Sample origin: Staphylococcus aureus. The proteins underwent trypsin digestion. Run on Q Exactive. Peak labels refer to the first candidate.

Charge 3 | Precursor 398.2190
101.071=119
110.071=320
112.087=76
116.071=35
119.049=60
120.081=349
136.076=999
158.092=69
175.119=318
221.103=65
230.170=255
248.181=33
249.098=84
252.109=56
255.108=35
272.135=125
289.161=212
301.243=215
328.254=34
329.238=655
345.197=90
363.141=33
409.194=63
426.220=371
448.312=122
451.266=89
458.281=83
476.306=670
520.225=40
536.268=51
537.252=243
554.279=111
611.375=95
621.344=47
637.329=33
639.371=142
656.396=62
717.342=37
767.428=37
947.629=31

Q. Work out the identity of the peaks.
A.
- 175.119: y1
- 289.161: y2
- 426.220: y3
- 554.279: y4
- 717.342: y5
- 329.238: b1
- 476.306: b2
- 639.371: b3
- 767.428: b4
- 158.092: y1-NH3
- 272.135: y2-NH3
- 409.194: y3-NH3
- 536.268: y4-H2O
- 537.252: y4-NH3
- 301.243: a1
- 448.312: a2
- 611.375: a3
- 252.109: internal-HN
- 101.071: Imm-Q
- 110.071: Imm-H
- 112.087: Imm-R-NH3
- 120.081: Imm-F
- 136.076: Imm-Y
- 230.170: whole tag

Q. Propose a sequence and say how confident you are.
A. [TMT6plex]-VFYQHNR
Estimated confidence: very high
Not ruled out: nothing close

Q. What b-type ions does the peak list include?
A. b1, b2, b3 and b4.